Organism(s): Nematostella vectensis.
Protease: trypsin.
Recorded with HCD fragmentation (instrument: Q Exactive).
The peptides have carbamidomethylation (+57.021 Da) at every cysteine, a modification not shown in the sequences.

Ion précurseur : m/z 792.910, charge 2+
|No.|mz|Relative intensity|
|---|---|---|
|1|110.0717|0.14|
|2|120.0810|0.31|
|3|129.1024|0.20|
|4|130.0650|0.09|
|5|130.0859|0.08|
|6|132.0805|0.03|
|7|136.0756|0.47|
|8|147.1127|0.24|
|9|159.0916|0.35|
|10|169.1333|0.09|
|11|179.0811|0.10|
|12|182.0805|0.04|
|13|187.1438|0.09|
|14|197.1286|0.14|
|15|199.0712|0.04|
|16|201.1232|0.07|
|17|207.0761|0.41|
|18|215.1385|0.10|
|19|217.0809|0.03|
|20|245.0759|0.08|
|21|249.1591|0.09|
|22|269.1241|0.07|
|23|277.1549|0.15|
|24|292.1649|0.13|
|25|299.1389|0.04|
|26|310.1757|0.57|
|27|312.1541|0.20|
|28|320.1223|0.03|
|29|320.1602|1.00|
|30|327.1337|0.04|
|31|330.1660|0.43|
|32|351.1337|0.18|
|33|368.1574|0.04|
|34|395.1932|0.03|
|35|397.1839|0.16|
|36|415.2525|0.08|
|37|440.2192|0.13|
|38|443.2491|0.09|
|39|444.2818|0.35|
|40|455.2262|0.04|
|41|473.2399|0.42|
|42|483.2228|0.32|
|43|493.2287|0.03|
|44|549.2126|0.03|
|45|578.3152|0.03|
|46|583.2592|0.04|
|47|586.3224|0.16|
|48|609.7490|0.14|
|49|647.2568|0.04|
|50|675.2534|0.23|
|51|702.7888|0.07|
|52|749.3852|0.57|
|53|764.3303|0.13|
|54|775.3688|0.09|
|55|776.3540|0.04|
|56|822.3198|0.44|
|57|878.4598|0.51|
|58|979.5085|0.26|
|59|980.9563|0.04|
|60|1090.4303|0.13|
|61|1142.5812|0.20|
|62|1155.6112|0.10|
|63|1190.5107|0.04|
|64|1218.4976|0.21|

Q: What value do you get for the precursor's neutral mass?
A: 1583.805 Da, which is the difference m/z − 1.00728 multiplied by 2.

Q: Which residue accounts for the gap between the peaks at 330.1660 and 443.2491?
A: Observed difference: 113.0831. Matching residue: leucine or isoleucine (L/I). Residue mass: 113.0841.

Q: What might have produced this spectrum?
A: LTDLYTPSSYPSIK
Chance of being right: 99%

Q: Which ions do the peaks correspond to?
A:
y1: 147.1127
y4: 444.2818
y8: 878.4598
y9: 979.5085
y10: 1142.5812
b2: 215.1385
b3: 330.1660
b4: 443.2491
y1-H2O: 129.1024
y1-NH3: 130.0859
b2-H2O: 197.1286
b3-H2O: 312.1541
a2: 187.1438
a4: 415.2525
TDLY internal: 493.2287
imm. Y: 136.0756

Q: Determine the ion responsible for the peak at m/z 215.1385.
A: At m/z 215.1385 the ion is b2, which denotes the first 2 residues (LT), charge 1+.